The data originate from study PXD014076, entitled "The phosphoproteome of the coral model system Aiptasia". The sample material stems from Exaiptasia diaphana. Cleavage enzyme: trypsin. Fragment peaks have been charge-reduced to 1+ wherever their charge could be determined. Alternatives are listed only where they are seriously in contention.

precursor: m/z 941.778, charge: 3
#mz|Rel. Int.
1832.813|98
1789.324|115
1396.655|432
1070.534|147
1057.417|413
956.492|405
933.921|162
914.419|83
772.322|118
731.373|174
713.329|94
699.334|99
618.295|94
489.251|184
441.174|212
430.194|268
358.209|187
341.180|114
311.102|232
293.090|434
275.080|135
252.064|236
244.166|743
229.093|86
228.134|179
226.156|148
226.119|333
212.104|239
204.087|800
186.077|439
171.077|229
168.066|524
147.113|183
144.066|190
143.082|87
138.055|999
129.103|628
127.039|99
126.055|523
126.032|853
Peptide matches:
* INNTDKNNN[+0.9840]GKPNPNDNPQLEMNPK at M+2: 0.55
* INNTDKNNNGKPN[+0.9840]PNDNPQLEMNPK at M+2: 0.10
* INNTDKN[+0.9840]NNGKPNPNDNPQLEMNPK at M+2: 0.10
* INNTDKNN[+0.9840]NGKPNPNDNPQLEMNPK at M+2: 0.05
Neutral mass: 2822.312 Da (M+2 peak)
Fragment ions (first sequence): 244.166: y2; 129.103: y1-H2O; 1396.655: y12; 956.492: y8; 441.174: internal NPND; 358.209: y3; 489.251: y4; 147.113: y1; 228.134: b2; 731.373: y6; 226.156: y2-H2O; 1070.534: y9; 341.180: y3-NH3; 713.329: b13^2; 618.295: y5